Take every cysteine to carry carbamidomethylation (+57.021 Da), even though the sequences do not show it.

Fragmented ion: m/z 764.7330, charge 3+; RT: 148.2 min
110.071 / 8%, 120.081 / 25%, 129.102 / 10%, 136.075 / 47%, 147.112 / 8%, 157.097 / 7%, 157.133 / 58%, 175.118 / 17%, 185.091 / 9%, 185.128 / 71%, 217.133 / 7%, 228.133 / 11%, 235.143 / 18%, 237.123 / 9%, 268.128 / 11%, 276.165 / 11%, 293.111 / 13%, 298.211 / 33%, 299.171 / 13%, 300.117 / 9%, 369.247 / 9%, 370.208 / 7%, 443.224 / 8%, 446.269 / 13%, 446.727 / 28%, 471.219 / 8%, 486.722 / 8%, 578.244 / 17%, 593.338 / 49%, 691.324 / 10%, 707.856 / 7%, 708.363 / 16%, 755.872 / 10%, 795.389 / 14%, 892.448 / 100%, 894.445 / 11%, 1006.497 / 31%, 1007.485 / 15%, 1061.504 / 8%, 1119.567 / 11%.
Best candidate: AILANPSTYEILNPSDFGLTR
Probability: 99%
PTMs: none
Molecular formula: C103H162N26O33
Theoretical neutral mass: 2291.1798 Da
Matched intensity: 80%
Bonds covered: 12 of 20
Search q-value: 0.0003
Stretches of unproven order: A1-I2, N5-I11, G18-L19
Peak annotations: y8 = 892.448; b2 = 185.128; a2 = 157.133; y5 = 593.338; imm Y = 136.075; b3 = 298.211; y9 = 1006.497; y8++ = 446.727; imm F = 120.081; int PSTYE = 578.244; y1 = 175.118; y6 = 708.363; y7 = 795.389; int LAN = 299.171; int YE = 293.111; y4 = 446.269; int LN = 228.133; y2 = 276.165; y10 = 1119.567; int PSTYEI = 691.324; int PS = 185.091; b4 = 369.247; int PSD = 300.117; int PS-CO = 157.097

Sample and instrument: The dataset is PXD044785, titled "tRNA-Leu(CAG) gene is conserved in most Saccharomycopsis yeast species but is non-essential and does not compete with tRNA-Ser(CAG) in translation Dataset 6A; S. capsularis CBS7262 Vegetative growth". In terms of species, the sample is from Saccharomycopsis capsularis. Experimental condition: strain: CBS7262; material: cells; time: vegetative growth, 3 days; medium: YPD agar. Digestion was done with trypsin. Fragmentation by HCD; spectra measured on Q Exactive.